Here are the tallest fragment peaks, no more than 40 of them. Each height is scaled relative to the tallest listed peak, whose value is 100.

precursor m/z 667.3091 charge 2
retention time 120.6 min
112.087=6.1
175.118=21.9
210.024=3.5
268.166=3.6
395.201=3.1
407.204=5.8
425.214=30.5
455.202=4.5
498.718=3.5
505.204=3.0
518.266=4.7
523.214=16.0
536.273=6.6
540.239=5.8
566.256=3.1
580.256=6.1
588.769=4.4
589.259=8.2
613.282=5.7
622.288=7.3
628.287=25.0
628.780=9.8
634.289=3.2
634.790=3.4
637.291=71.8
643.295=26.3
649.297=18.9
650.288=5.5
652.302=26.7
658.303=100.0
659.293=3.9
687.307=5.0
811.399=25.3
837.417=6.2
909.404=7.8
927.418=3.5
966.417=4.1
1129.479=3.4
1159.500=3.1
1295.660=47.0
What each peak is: 175.12: y1 +R; 425.21: y3 +SY; 540.24: y4 +D; 687.31: y5 +F; 268.17: b3 +GPI; 909.40: b8; 1159.50: b10 +SY; 407.20: y3-H2O; 523.21: y4-NH3; 658.30: prec-H2O^2; 112.09: R-NH3 immonium
Proposed sequence: GPIVLEFDSYR with a calcium ion in place of two protons (+37.947 Da); the site is not settled
Confidence in the match: fairly confident, 90%
Could also be: none
Precursor neutral mass: 1332.604 Da

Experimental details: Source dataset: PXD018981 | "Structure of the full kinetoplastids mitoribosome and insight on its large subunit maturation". The study covers Leishmania tarentolae and Trypanosoma cruzi cruzi. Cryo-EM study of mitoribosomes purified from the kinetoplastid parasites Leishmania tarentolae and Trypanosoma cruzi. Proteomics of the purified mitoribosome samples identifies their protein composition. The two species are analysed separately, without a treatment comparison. Proteins were subjected to digestion with trypsin. Mass spectrometer used: Q Exactive.